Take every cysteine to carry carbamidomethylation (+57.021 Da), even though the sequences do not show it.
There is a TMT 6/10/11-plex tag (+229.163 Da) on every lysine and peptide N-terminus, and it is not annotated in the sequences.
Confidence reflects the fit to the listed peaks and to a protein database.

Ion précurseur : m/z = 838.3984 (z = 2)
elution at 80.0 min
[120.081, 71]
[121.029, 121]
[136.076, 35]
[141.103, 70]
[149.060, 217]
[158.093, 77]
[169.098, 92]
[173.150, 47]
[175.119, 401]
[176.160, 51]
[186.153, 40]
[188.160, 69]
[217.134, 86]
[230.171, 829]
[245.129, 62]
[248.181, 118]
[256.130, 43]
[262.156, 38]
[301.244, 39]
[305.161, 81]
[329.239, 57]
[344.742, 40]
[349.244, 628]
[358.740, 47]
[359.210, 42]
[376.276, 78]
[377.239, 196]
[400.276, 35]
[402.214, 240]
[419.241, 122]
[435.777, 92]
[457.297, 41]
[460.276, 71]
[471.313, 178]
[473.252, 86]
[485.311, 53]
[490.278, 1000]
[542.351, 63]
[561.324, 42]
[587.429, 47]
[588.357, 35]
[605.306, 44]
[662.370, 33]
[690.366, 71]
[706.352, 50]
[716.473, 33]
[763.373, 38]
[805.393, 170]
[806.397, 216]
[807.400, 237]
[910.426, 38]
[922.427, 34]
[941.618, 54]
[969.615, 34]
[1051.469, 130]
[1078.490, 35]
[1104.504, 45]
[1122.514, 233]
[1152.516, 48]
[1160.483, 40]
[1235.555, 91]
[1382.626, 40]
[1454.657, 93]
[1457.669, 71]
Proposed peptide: FM[Oxidation]TEDTTDAPFR, 99%
PTMs: oxidation on M2
Molecular formula: C70[13C]4H111N16[15N]O25S
Matched intensity: 72%
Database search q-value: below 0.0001
Source protein: Leukocyte elastase inhibitor A (Serpinb1a, Q9D154)
Residues: 175-186
Residues whose order the peaks leave open: P10-F11
Explained peaks: 120.081 (immonium F), 141.103 (int. AP-CO), 158.093 (y(1)-NH3), 169.098 (int. AP), 175.119 (y(1)), 217.134 (int. PF-CO), 230.171 (whole tag), 245.129 (int. PF), 305.161 (y(2)-NH3), 349.244 (a(1)), 377.239 (b(1)), 402.214 (y(3)-NH3), 419.241 (y(3)), 460.276 (b(2)-CH4SO), 473.252 (y(4)-NH3), 490.278 (y(4)), 561.324 (b(3)-CH4SO), 605.306 (y(5)), 690.366 (b(4)-CH4SO), 706.352 (y(6)), 805.393 (b(5)-CH4SO), 806.397 (precursor-CH4SO 2+), 807.400 (y(7)), 922.427 (y(8)), 1051.469 (y(9)), 1122.514 (b(8)-CH4SO), 1152.516 (y(10)), 1235.555 (y(11)-CH4SO)

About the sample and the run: Species: Mus musculus. Sample conditions: material: spinal cord, Triton X-100 insoluble fraction; extract: 0.5% Triton X-100 insoluble fraction. Peptides were produced with trypsin as the protease. Data acquired on Orbitrap Fusion Lumos.